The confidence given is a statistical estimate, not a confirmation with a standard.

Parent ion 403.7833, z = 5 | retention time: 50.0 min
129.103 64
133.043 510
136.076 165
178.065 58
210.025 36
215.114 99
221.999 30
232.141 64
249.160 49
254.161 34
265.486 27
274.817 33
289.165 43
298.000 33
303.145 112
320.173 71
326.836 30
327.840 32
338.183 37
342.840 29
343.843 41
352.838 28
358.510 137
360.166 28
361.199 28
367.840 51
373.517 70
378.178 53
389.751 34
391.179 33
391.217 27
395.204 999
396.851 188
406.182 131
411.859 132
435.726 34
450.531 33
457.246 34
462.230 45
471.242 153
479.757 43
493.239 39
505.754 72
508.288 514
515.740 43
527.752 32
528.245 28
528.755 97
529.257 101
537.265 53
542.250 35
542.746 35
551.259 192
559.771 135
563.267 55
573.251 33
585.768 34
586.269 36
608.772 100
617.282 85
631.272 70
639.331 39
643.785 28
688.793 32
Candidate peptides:
1. DPRHGKYMAC[Carbamidomethyl]C[Carbamidomethyl]MLYRG 0.99
Mods: carbamidomethylation on C10 and carbamidomethylation on C11 | Calculated mass: 2013.8794 Da | Mass error: +0.4 ppm | Explained intensity: 54% | Cleavages seen: 8 of 15 | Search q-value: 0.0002 | Neutral mass: 2013.880 Da | Residues whose order the peaks leave open: D1-G5, K6-M8, R15-G16
Ions assigned:
133.043 → Imm-C(cam)
136.076 → Imm-Y
215.114 → y_2-NH3
232.141 → y_2
254.161 → int. PR
320.173 → y_5++
352.838 → b_9+++
378.178 → y_3-NH3
395.204 → y_3
406.182 → b_10+++
493.239 → b_8++
508.288 → y_4
528.755 → b_9++
529.257 → b_9++ isotope
563.267 → b_5
608.772 → b_10++
639.331 → y_5
688.793 → b_11++

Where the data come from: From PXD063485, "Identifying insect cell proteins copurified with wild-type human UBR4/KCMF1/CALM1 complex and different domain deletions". The sample was sourced from Trichoplusia ni. Experimental condition: strain: High Five cells; material: purified recombinant human UBR4/KCMF1/CALM1 complex with copurified insect proteins; extract: HisTrap affinity and size-exclusion purification. The protease used was Asp-N. Tandem mass spectra were obtained on Orbitrap Exploris 480 by means of HCD fragmentation.